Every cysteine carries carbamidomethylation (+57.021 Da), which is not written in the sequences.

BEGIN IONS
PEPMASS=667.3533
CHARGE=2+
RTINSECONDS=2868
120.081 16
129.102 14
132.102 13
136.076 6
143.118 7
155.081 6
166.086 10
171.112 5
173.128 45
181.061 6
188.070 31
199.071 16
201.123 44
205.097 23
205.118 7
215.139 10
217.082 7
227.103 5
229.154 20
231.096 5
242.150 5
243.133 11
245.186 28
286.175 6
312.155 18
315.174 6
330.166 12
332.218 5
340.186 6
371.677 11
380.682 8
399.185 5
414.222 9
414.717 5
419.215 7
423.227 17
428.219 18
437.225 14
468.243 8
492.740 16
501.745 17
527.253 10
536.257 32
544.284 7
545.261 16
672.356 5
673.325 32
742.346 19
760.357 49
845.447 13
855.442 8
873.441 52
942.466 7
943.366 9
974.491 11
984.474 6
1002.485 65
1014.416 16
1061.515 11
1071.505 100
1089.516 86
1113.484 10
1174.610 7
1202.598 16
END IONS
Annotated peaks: 132.102 is y1 +L, 245.186 is y2 +L, 332.218 is y3 +S, 315.174 is b3 +SAR, 544.284 is b5 +QT, 673.325 is b6 +E, 760.357 is b7 +S, 380.682 is b7++, 873.441 is b8 +L, 437.225 is b8++, 1002.485 is b9 +E, 501.745 is b9++, 1089.516 is b10 +S, 545.261 is b10++, 1202.598 is b11 +L, 527.253 is b5-NH3, 742.346 is b7-H2O, 371.677 is b7-H2O++, 428.219 is b8-H2O++, 984.474 is b9-H2O, 492.740 is b9-H2O++, 1071.505 is b10-H2O, 536.257 is b10-H2O++, 845.447 is a8, 974.491 is a9, 1061.515 is a10, 1174.610 is a11, 173.128 is int SL-CO, 199.071 is int ES-H2O, 201.123 is int SL, 215.139 is int LE-CO, 217.082 is int ES, 231.096 is int TE, 243.133 is int LE, 312.155 is int ESL-H2O, 330.166 is int ESL
Peptide call: SARQTESLESLL, high
PTMs: none
Theoretical neutral mass: 1332.6885 Da
Precursor mass error: +2.7 ppm
Share of listed intensity explained: 75%
Cleavages seen: 8 of 11
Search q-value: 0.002
Protein: Cytoskeleton-associated protein 4 (CKAP4, Q07065)
Protein positions: 427-438
Observed mass: 1332.692 Da
Specificity: one end was not made by the enzyme

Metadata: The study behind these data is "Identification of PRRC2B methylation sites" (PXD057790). This one is from Homo sapiens. The sample: strain: HEK 293T; extract: chymotrypsin digest. Digest: chymotrypsin. The measurements used Q Exactive as the mass spectrometer and HCD for fragmentation.